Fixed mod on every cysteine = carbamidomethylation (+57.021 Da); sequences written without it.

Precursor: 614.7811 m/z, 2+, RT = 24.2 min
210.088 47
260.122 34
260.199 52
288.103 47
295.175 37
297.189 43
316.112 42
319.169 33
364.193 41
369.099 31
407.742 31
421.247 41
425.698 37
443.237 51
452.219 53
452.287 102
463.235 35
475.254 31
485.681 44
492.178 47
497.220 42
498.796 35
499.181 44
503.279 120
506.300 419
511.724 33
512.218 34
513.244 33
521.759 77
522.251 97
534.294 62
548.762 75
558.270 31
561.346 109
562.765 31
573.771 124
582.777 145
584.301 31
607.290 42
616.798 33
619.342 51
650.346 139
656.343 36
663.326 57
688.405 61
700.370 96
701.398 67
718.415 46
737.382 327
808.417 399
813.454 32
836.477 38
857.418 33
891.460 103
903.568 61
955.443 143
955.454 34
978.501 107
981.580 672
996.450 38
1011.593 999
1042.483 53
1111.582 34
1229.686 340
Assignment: DASM[+15.9949]ASFNELK, probability 99%
Precursor error: +2.8 ppm | Intensity explained: 24% | Bond coverage: 7 of 10 | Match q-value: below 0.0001 | Observed mass: 1227.548 Da | Order not shown by the fragments: D1-A2, N8-E9, L10-K11
Interpreted peaks: 260.199 [y2] | 492.178 [b5] | 503.279 [y4] | 513.244 [y9-NH3²⁺] | 548.762 [y10-NH3²⁺] | 582.777 [p-CH4SO²⁺] | 650.346 [y5] | 737.382 [y6] | 808.417 [y7] | 891.460 [y8-CH4SO] | 955.454 [y8] | 1042.483 [y9]

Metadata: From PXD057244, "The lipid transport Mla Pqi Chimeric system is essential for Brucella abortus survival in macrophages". Organism(s): Brucella abortus. The study characterises Mpc, a lipid transport complex with homology to the Mla and Pqi systems, in Brucella abortus, looking at its roles in envelope stress tolerance, macrophage survival and outer membrane vesicle lipid composition. This proteomics dataset is a Strep-tag pull-down of MpcA from a strain carrying chromosomal MpcA-StrepTag, used to identify its interaction partners. Sample details: material: cell lysate; extract: Strep-tag affinity pull-down of MpcA (MagStrep XT beads). Proteins were subjected to digestion with trypsin. Instrument = timsTOF Pro.